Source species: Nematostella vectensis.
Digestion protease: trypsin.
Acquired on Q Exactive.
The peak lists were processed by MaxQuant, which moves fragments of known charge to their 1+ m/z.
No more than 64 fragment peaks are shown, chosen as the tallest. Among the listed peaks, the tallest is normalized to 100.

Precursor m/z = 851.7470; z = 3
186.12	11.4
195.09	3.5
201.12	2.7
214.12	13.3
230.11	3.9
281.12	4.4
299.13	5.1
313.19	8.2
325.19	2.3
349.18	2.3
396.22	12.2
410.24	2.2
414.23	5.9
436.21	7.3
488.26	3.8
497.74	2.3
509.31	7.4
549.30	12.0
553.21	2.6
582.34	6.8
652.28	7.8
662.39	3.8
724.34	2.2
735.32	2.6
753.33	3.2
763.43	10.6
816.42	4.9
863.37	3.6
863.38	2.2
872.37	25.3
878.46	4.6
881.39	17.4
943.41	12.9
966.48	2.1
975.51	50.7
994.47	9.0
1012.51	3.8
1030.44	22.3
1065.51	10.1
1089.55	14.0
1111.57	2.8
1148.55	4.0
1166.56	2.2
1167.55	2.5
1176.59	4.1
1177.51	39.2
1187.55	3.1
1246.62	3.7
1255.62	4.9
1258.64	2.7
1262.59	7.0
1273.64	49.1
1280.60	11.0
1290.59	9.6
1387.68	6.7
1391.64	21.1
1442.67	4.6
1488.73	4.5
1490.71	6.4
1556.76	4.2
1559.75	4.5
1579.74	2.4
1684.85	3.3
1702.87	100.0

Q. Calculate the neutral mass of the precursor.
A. By the relation M = (m/z − 1.00728) × 3, M is 2552.219 Da.

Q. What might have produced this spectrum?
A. GHN[Deamidated]GWVTQIATNPSNPDTILSSSR [95%]

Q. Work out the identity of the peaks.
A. b2 (195.09) | int VT (201.12) | int TQ (230.11) | int NPS-H2O (281.12) | int NPS (299.13) | int QIA (313.19) | y3 (349.18) | int TQIA (414.23) | y4 (436.21) | y9^2+ (488.26) | b9^2+ (497.74) | y5 (549.30) | b5 (553.21) | b6 (652.28) | y6 (662.39) | b14-NH3^2+ (724.34) | b7-H2O (735.32) | b7 (753.33) | y7 (763.43) | b8-H2O (863.38) | y8 (878.46) | b8 (881.39) | a9 (966.48) | y9 (975.51) | b9 (994.47) | b10 (1065.51) | y10 (1089.55) | b11-H2O (1148.55) | b11 (1166.56) | y11 (1176.59) | y12-H2O (1255.62) | b12-H2O (1262.59) | y12 (1273.64) | b12 (1280.60) | y13 (1387.68) | y14 (1488.73) | y15 (1559.75)

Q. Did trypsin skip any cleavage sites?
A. No, none.

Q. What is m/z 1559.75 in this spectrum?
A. You are looking at y15 at m/z 1559.75, which corresponds to the last 15 residues (ATNPSNPDTILSSSR), charge 1+.